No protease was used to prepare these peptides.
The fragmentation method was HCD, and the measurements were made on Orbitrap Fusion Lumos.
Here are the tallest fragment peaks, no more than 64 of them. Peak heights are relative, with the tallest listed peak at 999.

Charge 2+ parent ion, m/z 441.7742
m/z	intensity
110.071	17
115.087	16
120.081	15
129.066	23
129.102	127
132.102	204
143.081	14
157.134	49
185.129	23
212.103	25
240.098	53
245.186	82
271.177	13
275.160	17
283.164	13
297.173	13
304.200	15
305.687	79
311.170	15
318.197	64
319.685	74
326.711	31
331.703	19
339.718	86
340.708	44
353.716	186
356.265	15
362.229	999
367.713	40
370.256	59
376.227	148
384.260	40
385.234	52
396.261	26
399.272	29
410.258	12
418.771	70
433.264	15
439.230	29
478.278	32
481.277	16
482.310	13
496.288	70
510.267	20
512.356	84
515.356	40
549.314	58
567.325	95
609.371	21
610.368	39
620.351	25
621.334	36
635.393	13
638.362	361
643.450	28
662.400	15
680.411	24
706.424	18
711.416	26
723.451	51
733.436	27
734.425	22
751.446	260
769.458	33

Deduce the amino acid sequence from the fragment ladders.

For the precursor at m/z 441.7742 in charge state 2+, the neutral mass is 881.534 Da.

Take water plus a proton (19.018) as the start and read the y series from the C-terminus:
y1 132.102: +113.084 = L/I
y2 245.186: +113.084 = L/I
y? 515.356: +270.170 = an unread stretch
y? 643.450: +128.094 = K
Beyond the last y ion, up to the whole peptide (MH+): 239.09 = an unread stretch

We read the b series from the N-terminus, starting from a proton (1.007):
b? 240.098: +239.091 = an unread stretch
b? 496.288: +256.190 = possibly K + K
b? 567.325: +71.037 = A
b? 638.362: +71.037 = A
b? 751.446: +113.084 = L/I
(MH+ - H2O) less the final b ion: 113.08 = L/I

Joining the ladders at b 496.288 and y 515.356: 128.10 = K

What the steps support is {239.091}KKAALL; they leave the rest open. L stands for leucine or isoleucine, which have the same mass.

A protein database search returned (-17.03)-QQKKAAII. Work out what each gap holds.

Gap 239.091 -> (-17.03)-QQ (239.091)
Peptide mass: 881.533 Da (calculated).

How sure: confident
Marked peaks: 638.36 b(6)+; 751.45 b(7)+; 132.10 y(1)+; 376.23 b(7)++; 567.33 b(5)+; 245.19 y(2)+; 319.69 b(6)++; 496.29 b(4)+; 549.31 b(5)-H2O+; 240.10 b(2)+; 723.45 a(7)+; 157.13 int AI-CO; 515.36 y(5)+; 367.71 b(7)-NH3++; 384.26 int KAAI; 610.37 a(6)+; 621.33 b(6)-NH3+; 478.28 b(4)-H2O+; 399.27 int KKAA; 643.45 y(6)+; 733.44 b(7)-H2O+; 620.35 b(6)-H2O+; 212.10 a(2)+; 185.13 int AI; 734.43 b(7)-NH3+; 275.16 b(5)-H2O++; 115.09 int AA-CO; 433.26 precursor-NH3++; 311.17 b(6)-NH3++; 143.08 int AA; 271.18 int KAA